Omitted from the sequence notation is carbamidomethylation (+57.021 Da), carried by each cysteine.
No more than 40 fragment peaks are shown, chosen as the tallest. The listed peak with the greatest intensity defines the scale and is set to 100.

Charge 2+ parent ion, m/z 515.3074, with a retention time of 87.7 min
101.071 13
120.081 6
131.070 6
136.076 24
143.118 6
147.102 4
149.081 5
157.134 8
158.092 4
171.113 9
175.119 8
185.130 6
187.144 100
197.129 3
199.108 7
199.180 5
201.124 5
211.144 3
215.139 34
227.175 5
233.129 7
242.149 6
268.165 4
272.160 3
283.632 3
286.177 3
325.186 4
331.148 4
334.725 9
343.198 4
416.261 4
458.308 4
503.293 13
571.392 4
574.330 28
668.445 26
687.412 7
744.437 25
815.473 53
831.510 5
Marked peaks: 143.118 [internal GL-CO], 157.134 [internal LA-CO], 158.092 [y1-NH3], 171.113 [internal GL], 175.119 [y1], 185.130 [internal LA], 187.144 [a2], 197.129 [b2-H2O], 201.124 [internal SL], 215.139 [b2], 242.149 [internal LAG], 268.165 [b3-H2O], 272.160 [internal LAS], 286.177 [b3], 325.186 [b4-H2O], 343.198 [b4], 416.261 [y4], 503.293 [y5], 574.330 [y6], 687.412 [y7], 744.437 [y8], 815.473 [y9]
Rank 1: TLAGLASLAGR [99%]
Modifications: none | Chemical formula: C44H80N14O14 | Calculated monoisotopic mass: 1028.5978 Da | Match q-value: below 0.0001 | Organism: Chlamydomonas reinhardtii | Observed mass: 1028.600 Da | Order not shown by the fragments: T1-L2, L8-G10

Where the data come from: Sample from Chlamydomonas reinhardtii. Sample conditions: strain: 21gr (CC-1690, mt+); genotype: wild type; material: cilia. The digestion used trypsin. Tandem mass spectra were obtained on Q Exactive HF by means of HCD fragmentation.